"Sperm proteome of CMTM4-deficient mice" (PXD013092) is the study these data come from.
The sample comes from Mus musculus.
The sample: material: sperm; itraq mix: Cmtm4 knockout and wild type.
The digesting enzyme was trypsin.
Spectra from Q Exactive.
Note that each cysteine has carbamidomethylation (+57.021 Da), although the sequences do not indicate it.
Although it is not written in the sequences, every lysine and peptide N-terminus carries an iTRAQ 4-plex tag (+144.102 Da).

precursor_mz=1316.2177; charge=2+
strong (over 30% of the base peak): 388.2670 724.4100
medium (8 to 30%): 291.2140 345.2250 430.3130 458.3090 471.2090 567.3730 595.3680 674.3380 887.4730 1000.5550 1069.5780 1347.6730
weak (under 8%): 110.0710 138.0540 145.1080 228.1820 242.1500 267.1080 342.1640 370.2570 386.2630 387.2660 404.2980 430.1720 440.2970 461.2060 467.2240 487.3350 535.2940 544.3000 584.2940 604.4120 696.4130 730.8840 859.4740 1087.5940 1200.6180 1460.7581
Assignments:
- 291.2140: y1 +K
- 388.2670: y2 +P
- 487.3350: y3 +V
- 345.2250: b2 +LS
- 458.3090: b3 +L
- 595.3680: b4 +H
- 724.4100: b5 +E
- 887.4730: b6 +Y
- 1000.5550: b7 +L
- 1087.5940: b8 +S
- 1347.6730: b10 +ME
- 674.3380: b10++
- 1460.7581: b11 +L
- 730.8840: b11++
- 370.2570: y2-H2O
- 440.2970: b3-H2O
- 1069.5780: b8-H2O
- 1200.6180: b9-H2O
- 430.3130: a3
- 567.3730: a4
- 696.4130: a5
- 859.4740: a6
- 242.1500: int(LQ)
- 267.1080: int(HE)
- 430.1720: int(HEY)
- 461.2060: int(LSME)
- 467.2240: int(SLHE)
- 110.0710: imm(H)
- 145.1080: tag ion
Peptide call: LSLHEYLSMELLQEAGVSVPK
Match confidence: 0.99
PTMs: only the fixed ones
Theoretical neutral mass: 2630.4233 Da
Precursor mass error: -0.9 ppm
Intensity explained: 86%
Source protein: Succinate--CoA ligase [ADP-forming] subunit beta, mitochondrial (Sucla2, Q9Z2I9)
Position in protein: 53-73